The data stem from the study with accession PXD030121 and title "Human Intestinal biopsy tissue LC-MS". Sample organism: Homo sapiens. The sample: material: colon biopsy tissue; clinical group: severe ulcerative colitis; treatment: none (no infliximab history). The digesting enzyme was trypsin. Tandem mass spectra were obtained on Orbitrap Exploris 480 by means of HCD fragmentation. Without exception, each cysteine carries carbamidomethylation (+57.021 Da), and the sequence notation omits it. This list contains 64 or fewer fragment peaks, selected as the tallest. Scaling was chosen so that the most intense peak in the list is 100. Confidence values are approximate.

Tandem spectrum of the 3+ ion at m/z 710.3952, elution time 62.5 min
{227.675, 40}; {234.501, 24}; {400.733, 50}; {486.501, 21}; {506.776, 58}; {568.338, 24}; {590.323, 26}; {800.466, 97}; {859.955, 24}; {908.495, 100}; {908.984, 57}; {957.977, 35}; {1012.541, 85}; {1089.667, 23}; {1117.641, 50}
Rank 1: LSLPPREPQVPDPLLSSQR, 0.90
Modified residues: none
Formula: C94H157N27O29
Calculated mass: 2128.1641 Da
Backbone bonds with an ion: 5 of 18
Taxon: Homo sapiens
Peak labels:
{227.675, 40} (n/a); {234.501, 24} (n/a); {400.733, 50} (y7^2+); {486.501, 21} (n/a); {506.776, 58} (y9^2+); {568.338, 24} (n/a); {590.323, 26} (y5); {800.466, 97} (y7); {859.955, 24} (y15^2+); {908.495, 100} (y16^2+); {908.984, 57} (n/a); {957.977, 35} (n/a); {1012.541, 85} (y9); {1089.667, 23} (n/a); {1117.641, 50} (b10)